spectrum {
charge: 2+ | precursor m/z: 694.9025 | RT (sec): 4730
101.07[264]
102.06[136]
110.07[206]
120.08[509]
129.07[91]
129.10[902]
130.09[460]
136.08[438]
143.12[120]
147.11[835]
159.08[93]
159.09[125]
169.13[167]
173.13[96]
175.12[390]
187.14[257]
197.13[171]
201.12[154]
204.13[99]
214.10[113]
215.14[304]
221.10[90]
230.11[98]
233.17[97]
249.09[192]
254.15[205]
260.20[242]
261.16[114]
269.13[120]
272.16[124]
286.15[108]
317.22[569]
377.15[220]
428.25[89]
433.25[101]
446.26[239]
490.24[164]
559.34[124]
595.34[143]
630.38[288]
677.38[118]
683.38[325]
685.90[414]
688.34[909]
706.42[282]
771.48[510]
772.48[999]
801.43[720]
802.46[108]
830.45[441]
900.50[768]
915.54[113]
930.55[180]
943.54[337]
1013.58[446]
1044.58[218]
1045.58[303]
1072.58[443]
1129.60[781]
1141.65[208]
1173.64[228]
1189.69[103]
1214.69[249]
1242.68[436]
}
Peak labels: 147.11 -> y1, 260.20 -> y2, 317.22 -> y3, 446.26 -> y4, 559.34 -> y5, 706.42 -> y6, 630.38 -> y11++, 286.15 -> b2, 683.38 -> b6, 830.45 -> b7, 943.54 -> b8, 1072.58 -> b9, 1129.60 -> b10, 1242.68 -> b11, 129.10 -> y1-H2O, 130.09 -> y1-NH3, 428.25 -> y4-H2O, 269.13 -> b2-NH3, 102.06 -> a1, 802.46 -> a7, 915.54 -> a8, 1044.58 -> a9, 1214.69 -> a11, 685.90 -> prec-H2O++, 101.07 -> imm(Q), 120.08 -> imm(F)
Candidate: ERGQLVFLEGLK 99%
Theoretical neutral mass: 1387.7823 Da
Precursor mass error: +5.8 ppm
Intensity explained: 48%
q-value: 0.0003
Source protein: Elongator complex protein 6 (ELP6, Q0PNE2)
Organism: Homo sapiens
Order taken from the database: G3-V6

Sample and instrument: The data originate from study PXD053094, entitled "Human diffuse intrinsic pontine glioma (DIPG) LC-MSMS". Organism: Homo sapiens. Sample conditions: material: anti-Flag immunoprecipitate from whole-cell lysate; extract: Flag affinity pull-down, SDS-PAGE gel bands. The protein sample was treated with trypsin for digestion. The instrument in this experiment was Q Exactive HF; ions were fragmented by HCD.